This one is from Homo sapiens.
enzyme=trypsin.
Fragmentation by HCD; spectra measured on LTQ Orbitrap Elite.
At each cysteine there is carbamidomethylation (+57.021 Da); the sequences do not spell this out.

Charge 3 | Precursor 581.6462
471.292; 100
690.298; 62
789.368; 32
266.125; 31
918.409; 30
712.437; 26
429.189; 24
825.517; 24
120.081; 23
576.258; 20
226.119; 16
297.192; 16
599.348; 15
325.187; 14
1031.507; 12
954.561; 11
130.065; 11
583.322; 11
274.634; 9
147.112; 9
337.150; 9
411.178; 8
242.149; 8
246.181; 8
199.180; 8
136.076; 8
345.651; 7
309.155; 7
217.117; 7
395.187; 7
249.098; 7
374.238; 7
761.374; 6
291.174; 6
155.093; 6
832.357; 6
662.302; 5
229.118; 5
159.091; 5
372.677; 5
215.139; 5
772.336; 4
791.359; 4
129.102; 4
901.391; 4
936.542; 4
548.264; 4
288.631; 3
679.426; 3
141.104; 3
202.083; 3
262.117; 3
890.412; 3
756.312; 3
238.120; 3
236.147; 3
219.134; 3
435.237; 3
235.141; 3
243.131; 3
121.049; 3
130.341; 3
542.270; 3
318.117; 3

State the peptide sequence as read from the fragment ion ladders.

The 3+ precursor at m/z 581.6462 corresponds to a neutral mass of 1741.917 Da.

Beginning at water plus a proton (19.018), read the y ions from the C-terminus:
y1 147.112: +128.094 = K
y2 246.181: +99.069 = V
y(n) 374.238: +128.057 = a gap that fits Q, or A + G (order open)
y(n) 471.292: +97.054 = P
y(n) 599.348: +128.056 = Q
y(n) 712.437: +113.089 = L/I
y(n) 825.517: +113.080 = L/I
y(n) 954.561: +129.044 = E
Going from the last y ion to the whole peptide (MH+): 788.36 = a gap, left open

b series read N-terminus first; origin at a proton (1.007):
b2 266.125: +265.118 = a gap that fits H + Q (order open)
b3 429.189: +163.064 = Y
b4 576.258: +147.069 = F
b5 690.298: +114.040 = N
b6 789.368: +99.070 = V
b7 918.409: +129.041 = E
b8 1031.507: +113.098 = L/I

Sequence with mass gaps: [gap 265.118]YFNVELLQP[gap 128.057]VK. Any L could be I.

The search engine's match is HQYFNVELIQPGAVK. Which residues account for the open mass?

Gap 265.118 -> HQ (265.117)
Gap 128.057 -> GA (128.059)
Peptide mass: 1741.915 Da (calculated).

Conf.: 0.99
Ions assigned: 147.112 is y1; 246.181 is y2; 374.238 is y4; 471.292 is y5; 236.147 is y5 2+; 599.348 is y6; 712.437 is y7; 825.517 is y8; 954.561 is y9; 266.125 is b2; 429.189 is b3; 576.258 is b4; 288.631 is b4 2+; 690.298 is b5; 345.651 is b5 2+; 789.368 is b6; 395.187 is b6 2+; 918.409 is b7; 1031.507 is b8; 129.102 is y1-H2O; 936.542 is y9-H2O; 249.098 is b2-NH3; 411.178 is b3-H2O; 772.336 is b6-NH3; 901.391 is b7-NH3; 548.264 is a4; 662.302 is a5; 761.374 is a6; 890.412 is a7; 226.119 is int QP; 229.118 is int VE; 242.149 is int IQ; 262.117 is int FN; 325.187 is int PGAV; 120.081 is immonium F; 136.076 is immonium Y